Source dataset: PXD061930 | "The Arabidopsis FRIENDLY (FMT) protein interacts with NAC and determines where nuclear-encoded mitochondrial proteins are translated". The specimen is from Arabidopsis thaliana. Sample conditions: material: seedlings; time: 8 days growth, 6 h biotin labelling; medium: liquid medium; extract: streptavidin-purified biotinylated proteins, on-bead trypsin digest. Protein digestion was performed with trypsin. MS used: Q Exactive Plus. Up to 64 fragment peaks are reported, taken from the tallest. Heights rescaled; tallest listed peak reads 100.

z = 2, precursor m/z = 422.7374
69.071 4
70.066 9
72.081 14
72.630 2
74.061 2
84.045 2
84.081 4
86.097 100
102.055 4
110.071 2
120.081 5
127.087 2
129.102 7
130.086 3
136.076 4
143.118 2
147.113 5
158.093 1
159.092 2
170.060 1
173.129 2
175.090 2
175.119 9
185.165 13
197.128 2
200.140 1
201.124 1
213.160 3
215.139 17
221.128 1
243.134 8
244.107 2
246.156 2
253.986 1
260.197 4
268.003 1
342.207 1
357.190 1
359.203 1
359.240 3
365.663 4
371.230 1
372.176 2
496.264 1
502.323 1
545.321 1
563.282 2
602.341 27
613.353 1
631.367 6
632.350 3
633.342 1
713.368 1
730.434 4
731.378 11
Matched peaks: 175.12: y1; 246.16: y2; 359.24: y3; 545.32: y4; 602.34: y5; 731.38: y6; 243.13: b2; 158.09: y1-NH3; 713.37: y6-H2O; 357.19: y6-H2O^2; 215.14: a2; 244.11: internal-GW; 84.05: Imm-E-H2O; 86.10: Imm-L/I; 102.06: Imm-E; 159.09: Imm-W
Best hit: IEGWLAR (99%)
Mass error: -0.0 ppm
Bonds covered: 6 of 6
Measured neutral mass: 843.460 Da
Order not shown by the fragments: none